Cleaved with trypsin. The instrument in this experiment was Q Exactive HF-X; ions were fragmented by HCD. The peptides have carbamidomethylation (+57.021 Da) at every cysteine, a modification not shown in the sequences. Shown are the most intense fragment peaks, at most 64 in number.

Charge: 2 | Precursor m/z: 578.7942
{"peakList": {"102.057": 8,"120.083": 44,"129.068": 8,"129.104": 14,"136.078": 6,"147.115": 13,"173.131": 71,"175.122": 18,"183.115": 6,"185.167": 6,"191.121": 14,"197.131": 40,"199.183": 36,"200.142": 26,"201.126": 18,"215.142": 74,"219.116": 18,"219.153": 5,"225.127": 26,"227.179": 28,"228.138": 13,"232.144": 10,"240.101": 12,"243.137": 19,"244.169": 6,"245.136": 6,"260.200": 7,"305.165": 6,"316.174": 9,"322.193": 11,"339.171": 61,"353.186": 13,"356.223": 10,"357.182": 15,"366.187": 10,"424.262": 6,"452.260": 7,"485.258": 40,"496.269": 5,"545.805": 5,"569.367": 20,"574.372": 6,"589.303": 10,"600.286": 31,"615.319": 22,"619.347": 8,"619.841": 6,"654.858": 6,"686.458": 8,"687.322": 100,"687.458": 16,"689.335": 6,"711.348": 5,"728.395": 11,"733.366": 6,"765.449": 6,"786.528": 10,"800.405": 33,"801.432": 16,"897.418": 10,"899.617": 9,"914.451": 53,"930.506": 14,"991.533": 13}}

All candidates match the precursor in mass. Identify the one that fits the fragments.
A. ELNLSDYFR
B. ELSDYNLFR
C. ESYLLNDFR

The answer is ELNLSDYFR, option A.

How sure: 99%
Explained peaks:
mz,ion
102.057,a1
120.083,immonium F
136.078,immonium Y
173.131,internal-LS-CO
175.122,y1
183.115,internal-LS-H2O
200.142,internal-LN-CO
201.126,internal-LS
215.142,a2
225.127,b2-H2O
228.138,internal-LN
243.137,b2
305.165,y2-NH3
322.193,y2
339.171,b3-H2O
357.182,b3
452.260,b4-H2O
485.258,y3
600.286,y4
687.322,y5
800.405,y6
897.418,y7-NH3
914.451,y7